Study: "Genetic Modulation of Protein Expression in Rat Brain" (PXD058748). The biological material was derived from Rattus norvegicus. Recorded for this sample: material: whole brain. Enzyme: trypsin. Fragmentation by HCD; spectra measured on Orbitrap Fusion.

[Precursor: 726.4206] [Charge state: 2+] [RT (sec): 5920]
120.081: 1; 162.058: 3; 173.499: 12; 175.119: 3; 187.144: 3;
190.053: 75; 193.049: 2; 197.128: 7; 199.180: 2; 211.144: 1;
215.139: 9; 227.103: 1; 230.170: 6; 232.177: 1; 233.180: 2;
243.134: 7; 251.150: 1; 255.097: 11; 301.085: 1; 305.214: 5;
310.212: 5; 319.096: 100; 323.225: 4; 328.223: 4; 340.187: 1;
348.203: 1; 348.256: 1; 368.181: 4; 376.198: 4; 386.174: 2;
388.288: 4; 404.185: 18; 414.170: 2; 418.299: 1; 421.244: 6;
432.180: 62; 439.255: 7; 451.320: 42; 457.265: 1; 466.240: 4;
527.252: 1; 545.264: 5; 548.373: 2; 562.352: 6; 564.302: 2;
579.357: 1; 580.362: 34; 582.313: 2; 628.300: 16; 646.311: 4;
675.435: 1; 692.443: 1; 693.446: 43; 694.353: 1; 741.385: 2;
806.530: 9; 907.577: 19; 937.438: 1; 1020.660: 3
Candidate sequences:
1. [Acetyl]-M[Oxidation]ELITILEK[TMTpro], 99%
Chemical formula: C59[13C]7H115N11[15N]2O20S | Calculated mass: 1450.8278 Da | Share of listed intensity explained: 87% | Bond coverage: 8 of 8 | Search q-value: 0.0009 | Protein: Importin subunit beta-1 (Kpnb1, P52296) | Location: 1-9 | Organism: Rattus norvegicus | Measured neutral mass: 1450.827 Da | Residues whose order the peaks leave open: none
Peak annotations: 162.058 is a1; 187.144 is int. IT-CO; 190.053 is b1; 197.128 is int. IT-H2O; 215.139 is int. IT; 243.134 is int. EL; 255.097 is b2-CH4SO; 301.085 is b2-H2O; 305.214 is tag ion; 310.212 is int. LIT-H2O; 319.096 is b2; 328.223 is int. LIT; 368.181 is b3-CH4SO; 404.185 is a3; 414.170 is b3-H2O; 432.180 is b3; 451.320 is y1; 457.265 is int. ELIT; 527.252 is b4-H2O; 545.264 is b4; 562.352 is y2-H2O; 580.362 is y2; 582.313 is b5-CH4SO; 628.300 is b5-H2O; 646.311 is b5; 675.435 is y3-H2O; 693.446 is y3; 741.385 is b6-H2O; 806.530 is y4; 907.577 is y5; 1020.660 is y6